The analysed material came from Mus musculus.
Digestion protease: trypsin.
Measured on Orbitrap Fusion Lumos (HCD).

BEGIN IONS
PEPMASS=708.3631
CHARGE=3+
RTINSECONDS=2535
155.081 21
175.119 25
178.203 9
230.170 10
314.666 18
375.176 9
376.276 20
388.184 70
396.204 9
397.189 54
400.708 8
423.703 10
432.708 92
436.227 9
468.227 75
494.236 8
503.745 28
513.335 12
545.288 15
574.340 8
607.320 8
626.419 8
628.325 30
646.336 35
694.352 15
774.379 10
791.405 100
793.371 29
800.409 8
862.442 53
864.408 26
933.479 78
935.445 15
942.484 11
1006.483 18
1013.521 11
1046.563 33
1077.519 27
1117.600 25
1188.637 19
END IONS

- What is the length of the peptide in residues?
  A total of 19 residues.

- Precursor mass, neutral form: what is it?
  Subtract 1.00728 from the m/z and multiply the result by 3: 2122.067 Da.

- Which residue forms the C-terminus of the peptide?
  Arginine [R].

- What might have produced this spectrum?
  (+229.16)-NSNTM(+15.99)AAAALAAPSLGFDR (prob. 0.99)

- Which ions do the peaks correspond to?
  175.119 y1, 230.170 tag ion, 396.204 y7^2, 494.236 y4, 545.288 b3, 607.320 y5, 628.325 b4-H2O, 646.336 b4, 694.352 y6, 774.379 y7-NH3, 791.405 y7, 793.371 b5, 800.409 b6-CH4SO, 862.442 y8, 864.408 b6, 933.479 y9, 935.445 b7, 942.484 b8-CH4SO, 1006.483 b8, 1013.521 b9-CH4SO, 1046.563 y10, 1077.519 b9, 1117.600 y11, 1188.637 y12

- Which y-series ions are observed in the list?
  y1, y4, y5, y6, y7, y8, y9, y10, y11 and y12.

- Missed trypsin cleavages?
  None.

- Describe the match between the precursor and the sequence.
  Theoretical m/z = 708.3633, thus error = -0.2 ppm.

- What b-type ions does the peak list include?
  b3, b4, b5, b6, b7, b8 and b9.